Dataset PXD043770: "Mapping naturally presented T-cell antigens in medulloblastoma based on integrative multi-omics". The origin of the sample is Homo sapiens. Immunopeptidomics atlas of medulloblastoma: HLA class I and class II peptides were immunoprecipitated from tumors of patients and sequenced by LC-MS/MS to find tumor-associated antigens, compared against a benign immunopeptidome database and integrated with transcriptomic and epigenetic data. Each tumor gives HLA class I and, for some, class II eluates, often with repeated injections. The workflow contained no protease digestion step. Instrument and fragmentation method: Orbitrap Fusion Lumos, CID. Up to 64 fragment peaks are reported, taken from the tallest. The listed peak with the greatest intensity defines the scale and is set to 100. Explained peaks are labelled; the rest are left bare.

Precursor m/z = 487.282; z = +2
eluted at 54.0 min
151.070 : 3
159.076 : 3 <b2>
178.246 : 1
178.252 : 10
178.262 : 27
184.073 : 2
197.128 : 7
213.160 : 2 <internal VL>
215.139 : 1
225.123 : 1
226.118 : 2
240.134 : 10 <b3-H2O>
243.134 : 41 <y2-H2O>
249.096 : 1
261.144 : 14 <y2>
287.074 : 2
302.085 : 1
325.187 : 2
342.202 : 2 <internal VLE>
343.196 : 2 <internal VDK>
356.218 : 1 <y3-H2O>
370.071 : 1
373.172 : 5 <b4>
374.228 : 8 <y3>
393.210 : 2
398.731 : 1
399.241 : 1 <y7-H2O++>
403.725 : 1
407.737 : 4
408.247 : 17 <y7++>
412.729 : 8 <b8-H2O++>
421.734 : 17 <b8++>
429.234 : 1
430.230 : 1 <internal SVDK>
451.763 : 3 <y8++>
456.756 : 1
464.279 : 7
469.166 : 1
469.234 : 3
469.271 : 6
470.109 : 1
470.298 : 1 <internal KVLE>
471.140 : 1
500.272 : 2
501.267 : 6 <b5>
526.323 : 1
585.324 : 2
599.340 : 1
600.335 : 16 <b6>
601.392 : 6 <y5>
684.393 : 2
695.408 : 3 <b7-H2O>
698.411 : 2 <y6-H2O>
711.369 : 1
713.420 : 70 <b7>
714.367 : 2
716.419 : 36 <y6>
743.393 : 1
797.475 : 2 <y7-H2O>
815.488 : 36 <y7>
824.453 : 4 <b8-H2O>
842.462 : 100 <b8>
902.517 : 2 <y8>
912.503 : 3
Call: ASVDKVLEL
Estimated confidence: very strong, 99%
Elemental formula: C43H76N10O15
Theoretical neutral mass: 972.5492 Da
Bond coverage: 8 of 8
Protein match: Heterogeneous nuclear ribonucleoprotein D-like (HNRNPDL, O14979)
Position in protein: 200-208
Observed mass: 972.549 Da
Order taken from the database: none